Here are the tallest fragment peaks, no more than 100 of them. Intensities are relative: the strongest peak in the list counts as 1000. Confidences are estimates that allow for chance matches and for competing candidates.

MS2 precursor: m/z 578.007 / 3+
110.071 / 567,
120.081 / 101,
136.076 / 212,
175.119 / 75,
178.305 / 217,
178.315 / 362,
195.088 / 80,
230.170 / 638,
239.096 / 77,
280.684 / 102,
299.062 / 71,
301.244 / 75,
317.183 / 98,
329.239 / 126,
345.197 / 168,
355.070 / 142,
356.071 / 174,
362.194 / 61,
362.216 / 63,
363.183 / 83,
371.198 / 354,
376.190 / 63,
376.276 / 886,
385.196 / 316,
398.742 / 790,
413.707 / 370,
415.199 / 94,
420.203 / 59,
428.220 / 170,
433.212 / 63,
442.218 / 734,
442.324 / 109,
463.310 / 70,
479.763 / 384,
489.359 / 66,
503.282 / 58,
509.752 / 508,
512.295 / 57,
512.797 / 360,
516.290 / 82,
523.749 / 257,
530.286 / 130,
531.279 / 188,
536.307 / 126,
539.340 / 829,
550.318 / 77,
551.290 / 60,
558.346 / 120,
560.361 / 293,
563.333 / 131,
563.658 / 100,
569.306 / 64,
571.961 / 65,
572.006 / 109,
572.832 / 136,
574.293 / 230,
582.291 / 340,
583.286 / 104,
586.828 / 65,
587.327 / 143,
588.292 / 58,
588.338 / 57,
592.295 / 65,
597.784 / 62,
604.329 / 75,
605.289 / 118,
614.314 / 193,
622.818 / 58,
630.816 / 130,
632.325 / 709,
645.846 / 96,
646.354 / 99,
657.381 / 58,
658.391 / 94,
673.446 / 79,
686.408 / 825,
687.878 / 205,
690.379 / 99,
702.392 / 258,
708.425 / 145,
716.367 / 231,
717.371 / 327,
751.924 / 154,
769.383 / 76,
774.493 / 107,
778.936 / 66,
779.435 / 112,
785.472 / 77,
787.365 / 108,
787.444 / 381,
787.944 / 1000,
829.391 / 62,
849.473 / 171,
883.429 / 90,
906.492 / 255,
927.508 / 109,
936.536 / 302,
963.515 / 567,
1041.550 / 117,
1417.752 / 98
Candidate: (tmt)-VLHELDTLPSK(tmt) with a sodium ion in place of a proton (+21.982 Da) (unlocalised) [good]
Peak annotations:
376.276: y1
463.310: y2
560.361: y3
280.684: y3 2+
673.446: y4
774.493: y5
512.797: y7 2+
645.846: y9 2+
702.392: y10 2+
329.239: b1
442.324: b2
708.425: b4
479.763: b6 2+
530.286: b7 2+
586.828: b8 2+
1041.550: b7-H2O
301.244: a1
572.006: precursor-H2O 3+
110.071: imm H
230.170: intact tag
646.354: y9 2+ 13C

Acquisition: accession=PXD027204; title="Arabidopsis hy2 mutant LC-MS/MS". This one is from Arabidopsis thaliana. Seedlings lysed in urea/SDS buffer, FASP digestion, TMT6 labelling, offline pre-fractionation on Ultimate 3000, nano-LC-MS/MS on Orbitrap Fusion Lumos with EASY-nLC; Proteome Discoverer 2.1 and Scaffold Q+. Recorded for this sample: strain: Col-4; material: seedlings; genotype: wild type; medium: half-strength Murashige and Skoog, 1% sucrose, agar; fraction: 5. The sample was digested using trypsin. MS instrument: Orbitrap Fusion Lumos | fragmentation: HCD.